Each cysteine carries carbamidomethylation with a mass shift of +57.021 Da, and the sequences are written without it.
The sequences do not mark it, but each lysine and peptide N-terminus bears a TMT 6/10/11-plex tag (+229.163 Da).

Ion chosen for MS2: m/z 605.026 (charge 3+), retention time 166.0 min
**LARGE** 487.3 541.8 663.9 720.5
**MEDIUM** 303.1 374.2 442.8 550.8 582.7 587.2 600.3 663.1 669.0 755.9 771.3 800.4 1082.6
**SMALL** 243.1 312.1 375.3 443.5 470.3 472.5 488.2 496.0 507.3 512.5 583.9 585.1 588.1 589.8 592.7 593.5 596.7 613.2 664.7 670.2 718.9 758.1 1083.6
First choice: IELGEIESLLLAQR
ID confidence: very high
Not ruled out: none in contention
Modified residues: only the fixed ones
Formula: C78[13C]4H142N19[15N]O25
Theoretical neutral mass: 1812.0560 Da
Share of listed intensity explained: 77%
Backbone bonds with an ion: 8 of 13
Source protein: Tyrocidine synthase 3 (PAPYR_10836, A0ABQ8UAR8)
Residues: 2379-2392
Measured neutral mass: 1812.056 Da
Ion assignments: 663.9 b10++; 720.5 b11++; 487.3 y4; 541.8 b8-H2O++; 374.2 y3; 755.9 b12++; 600.3 y5; 1082.6 b8-H2O; 800.4 y7; 771.3 b5; 442.8 b6++; 303.1 y2; 550.8 b8++; 507.3 b7++; 470.3 y4-NH3; 1083.6 b8-H2O M+1; 488.2 y4 M+1; 375.3 y3 M+1

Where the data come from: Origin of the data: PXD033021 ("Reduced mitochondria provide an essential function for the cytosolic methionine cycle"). organism=Paratrimastix pyriformis. Experimental condition: material: cells; tmt channels: differential centrifugation subcellular fractions (LOPIT). Proteins were cut into peptides with trypsin. Acquired on Orbitrap Fusion with CID. Expect fragment mass errors of up to 0.5 m/z.